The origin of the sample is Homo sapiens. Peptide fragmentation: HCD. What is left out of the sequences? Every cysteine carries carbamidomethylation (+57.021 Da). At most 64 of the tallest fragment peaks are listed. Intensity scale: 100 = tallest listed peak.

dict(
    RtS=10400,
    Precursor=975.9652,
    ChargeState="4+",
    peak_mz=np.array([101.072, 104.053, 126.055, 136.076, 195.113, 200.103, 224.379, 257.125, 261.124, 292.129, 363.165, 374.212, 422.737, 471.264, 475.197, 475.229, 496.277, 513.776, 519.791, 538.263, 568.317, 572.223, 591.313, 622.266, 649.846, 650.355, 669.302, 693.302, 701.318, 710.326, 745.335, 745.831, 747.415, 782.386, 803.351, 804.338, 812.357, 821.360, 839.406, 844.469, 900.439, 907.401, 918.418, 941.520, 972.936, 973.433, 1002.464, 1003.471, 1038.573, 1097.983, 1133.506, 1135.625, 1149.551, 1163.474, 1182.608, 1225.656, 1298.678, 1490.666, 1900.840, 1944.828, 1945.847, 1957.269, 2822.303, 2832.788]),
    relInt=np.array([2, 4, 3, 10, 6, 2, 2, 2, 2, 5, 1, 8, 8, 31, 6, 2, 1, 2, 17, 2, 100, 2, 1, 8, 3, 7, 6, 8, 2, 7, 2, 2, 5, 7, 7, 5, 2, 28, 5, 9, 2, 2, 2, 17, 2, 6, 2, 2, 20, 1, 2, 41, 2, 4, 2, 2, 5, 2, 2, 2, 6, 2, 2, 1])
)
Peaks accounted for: [(101.072, "Imm-Q"), (104.053, "Imm-M"), (136.076, "Imm-Y"), (195.113, "internal PP"), (200.103, "internal AQ"), (257.125, "internal QQ"), (261.124, "internal YP"), (292.129, "internal YQ"), (363.165, "internal AYQ"), (374.212, "y7(2+)"), (422.737, "y8(2+)"), (471.264, "y9(2+)"), (475.197, "b4"), (475.229, "internal QQFA"), (519.791, "y10(2+)"), (538.263, "internal PPGATN"), (568.317, "y11(2+)"), (622.266, "b5"), (649.846, "y12(2+)"), (693.302, "b6"), (747.415, "y7"), (803.351, "b7-H2O"), (804.338, "b7-NH3"), (821.360, "b7"), (844.469, "y8"), (918.418, "b8"), (941.520, "y9"), (1038.573, "y10"), (1135.625, "y11"), (1149.551, "y21(2+)"), (1298.678, "y12")]
Best hit: MSQQFAQPPGATNMIGYMGQTAYQYPPPPPPPPPSR selected as M+1
P(correct): 85%
Also possible: none
Mods: none; Theoretical neutral mass: 3898.8270 Da; Share of listed intensity explained: 80%; Bonds covered: 12 of 35; Source protein: Probable ATP-dependent RNA helicase DDX17 (DDX17, Q92841); Precursor neutral mass: 3899.832 Da (M+1 peak); Residues whose order the peaks leave open: M1-Q4, P9-I15, G16-Q24, P30-R36